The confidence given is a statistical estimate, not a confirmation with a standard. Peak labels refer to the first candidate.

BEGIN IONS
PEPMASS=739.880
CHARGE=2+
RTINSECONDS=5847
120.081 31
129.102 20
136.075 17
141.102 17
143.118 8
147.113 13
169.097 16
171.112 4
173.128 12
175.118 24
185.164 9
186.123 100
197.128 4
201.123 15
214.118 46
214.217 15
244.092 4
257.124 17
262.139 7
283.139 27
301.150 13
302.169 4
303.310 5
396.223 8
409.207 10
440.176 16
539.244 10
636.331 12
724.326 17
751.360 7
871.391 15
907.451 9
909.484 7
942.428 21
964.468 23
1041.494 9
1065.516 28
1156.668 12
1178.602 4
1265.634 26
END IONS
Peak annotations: imm(F) (120.081); y1-18 (129.102); y1 (147.113); SL-28 internal (173.128); a2 (186.123); SL internal (201.123); b2 (214.118); y2 (262.139); b3-18 (283.139); b3 (301.150); SLT internal (302.169); b4-18 (396.223); y3 (409.207); y5 (636.331); y6 (751.360); y8 (907.451); y9 (964.468); y10 (1065.516); y11 (1178.602); y12 (1265.634)
Putative peptide: NVSLTGGVDNLFDK, very high, 99%
Modified residues: none
Matched intensity: 63%
Bond coverage: 10 of 13
Measured neutral mass: 1477.745 Da
Order not fixed by the main ion series: N1-V2, G7-V8, N10-L11

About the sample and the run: Enzymatic digestion was performed using trypsin. Instrument for these spectra: Q Exactive HF.